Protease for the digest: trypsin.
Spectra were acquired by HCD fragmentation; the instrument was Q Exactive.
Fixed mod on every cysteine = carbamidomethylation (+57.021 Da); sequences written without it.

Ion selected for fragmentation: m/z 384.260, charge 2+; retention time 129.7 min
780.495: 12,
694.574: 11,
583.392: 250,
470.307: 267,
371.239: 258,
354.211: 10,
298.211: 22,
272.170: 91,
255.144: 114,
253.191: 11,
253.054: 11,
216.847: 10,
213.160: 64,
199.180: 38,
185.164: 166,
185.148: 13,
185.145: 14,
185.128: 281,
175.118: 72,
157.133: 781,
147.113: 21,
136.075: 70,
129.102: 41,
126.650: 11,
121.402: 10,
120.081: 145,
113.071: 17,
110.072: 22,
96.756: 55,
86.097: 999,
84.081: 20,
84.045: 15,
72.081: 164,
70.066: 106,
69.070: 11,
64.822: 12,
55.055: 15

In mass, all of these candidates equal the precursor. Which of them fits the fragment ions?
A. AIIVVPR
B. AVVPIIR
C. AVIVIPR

It is A, AIIVVPR. Matched fragment ions of the b and y series: 7 for A, 1 for B and 2 for C.

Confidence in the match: confident
Marked peaks:
86.097,imm(L/I)
157.133,a2
185.128,b2
470.307,y4
371.239,y3
583.392,y5
185.164,internal IV-CO
72.081,imm(V)
255.144,y2-NH3
70.066,imm(P)
272.170,y2
175.118,y1
213.160,internal IV
298.211,b3
354.211,y3-NH3